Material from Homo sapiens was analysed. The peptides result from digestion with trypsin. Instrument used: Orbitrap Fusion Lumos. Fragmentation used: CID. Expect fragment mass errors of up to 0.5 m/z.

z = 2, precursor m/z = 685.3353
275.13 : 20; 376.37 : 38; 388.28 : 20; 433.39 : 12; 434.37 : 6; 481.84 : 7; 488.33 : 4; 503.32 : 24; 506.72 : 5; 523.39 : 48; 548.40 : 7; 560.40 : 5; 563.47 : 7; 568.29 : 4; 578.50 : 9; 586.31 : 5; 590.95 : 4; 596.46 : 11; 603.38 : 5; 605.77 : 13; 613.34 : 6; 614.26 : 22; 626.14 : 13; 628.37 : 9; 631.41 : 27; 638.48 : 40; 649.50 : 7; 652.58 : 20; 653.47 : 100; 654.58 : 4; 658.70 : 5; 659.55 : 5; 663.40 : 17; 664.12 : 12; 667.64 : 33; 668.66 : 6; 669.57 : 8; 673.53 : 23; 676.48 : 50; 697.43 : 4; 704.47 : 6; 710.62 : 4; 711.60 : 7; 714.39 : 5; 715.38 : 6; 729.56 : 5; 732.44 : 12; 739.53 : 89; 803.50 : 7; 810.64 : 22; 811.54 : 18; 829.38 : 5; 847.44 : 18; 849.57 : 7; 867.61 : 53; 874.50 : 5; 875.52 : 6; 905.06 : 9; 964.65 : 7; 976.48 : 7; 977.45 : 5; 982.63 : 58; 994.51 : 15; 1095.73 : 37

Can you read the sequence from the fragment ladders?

Precursor: m/z 685.3353; charge: 2+; neutral mass: 1368.656 Da.

y series, reading in from the C-terminus, initial value water plus a proton (19.018):
y1 376.37: +357.35 = K(+229.16)
y2 523.39: +147.02 = F
y3 638.48: +115.09 = D
y4 739.53: +101.05 = T
y5 810.64: +71.11 = A
y6 867.61: +56.97 = G
y7 982.63: +115.02 = D
y8 1095.73: +113.10 = L/I
Interval from the last y ion to the full peptide (MH+): 273.93 = a gap, perhaps C(+57.02) + N, or H + H

b ions: N-terminus first, starting mass one proton (1.007):
b2 275.13: +274.12 = a gap, perhaps C(+57.02) + N, or H + H
b3 388.28: +113.15 = L/I
b4 503.32: +115.04 = D
b5 560.40: +57.08 = G
b6 631.41: +71.01 = A
b7 732.44: +101.03 = T
b8 847.44: +115.00 = D
b9 994.51: +147.07 = F
From the last b ion to the whole peptide (MH+, less water): 357.14 = K(+229.16)

So far the sequence reads <gap 274.12>LDGATDFK[+229.1629], with masses in place of the unread parts. Any L could be I.

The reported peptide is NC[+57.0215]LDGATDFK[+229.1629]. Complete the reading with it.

NC[+57.0215] accounts for the 274.12 gap (calc. 274.074).
Its calculated mass is 1368.655 Da, and the precursor gives 1368.656.

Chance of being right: 99%
Explained peaks: 376.37 y1 | 523.39 y2 | 638.48 y3 | 739.53 y4 | 810.64 y5 | 867.61 y6 | 982.63 y7 | 1095.73 y8 | 548.40 y8^2 | 628.37 y9^2 | 275.13 b2 | 388.28 b3 | 503.32 b4 | 560.40 b5 | 631.41 b6 | 732.44 b7 | 847.44 b8 | 994.51 b9 | 849.57 y6-18 | 964.65 y7-18 | 613.34 b6-18 | 614.26 b6-17 | 714.39 b7-18 | 715.38 b7-17 | 829.38 b8-18 | 976.48 b9-18 | 603.38 a6 | 704.47 a7 | 676.48 precursor-18^2